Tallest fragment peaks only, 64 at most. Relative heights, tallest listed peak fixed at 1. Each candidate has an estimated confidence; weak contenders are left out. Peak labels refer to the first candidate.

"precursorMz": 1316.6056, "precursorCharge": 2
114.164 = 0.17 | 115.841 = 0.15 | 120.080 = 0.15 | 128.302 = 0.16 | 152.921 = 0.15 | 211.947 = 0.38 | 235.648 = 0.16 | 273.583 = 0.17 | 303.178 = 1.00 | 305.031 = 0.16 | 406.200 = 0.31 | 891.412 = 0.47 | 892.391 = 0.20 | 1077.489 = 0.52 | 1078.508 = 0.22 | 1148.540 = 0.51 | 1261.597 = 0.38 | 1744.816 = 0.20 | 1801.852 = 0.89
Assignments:
y3	303.18
y9	891.41
y10	1077.49
y11	1148.54
y12	1261.60
y17	1744.82
y18	1801.85
b3	406.20
immonium F	120.08
Peptide: LYEM[Oxidation]FMGPLDASIAWSESGLDGAR
ID confidence: 0.50
Other contenders: LYEMFM[Oxidation]GPLDASIAWSESGLDGAR (confidence 0.40)
Neutral mass: 2631.197 Da

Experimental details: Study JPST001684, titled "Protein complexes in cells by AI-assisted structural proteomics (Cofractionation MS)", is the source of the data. Species: Bacillus subtilis subsp. subtilis str. 168. Experimental condition: strain: 168. Proteins were proteolysed with trypsin. Tandem mass spectra were obtained on Q Exactive.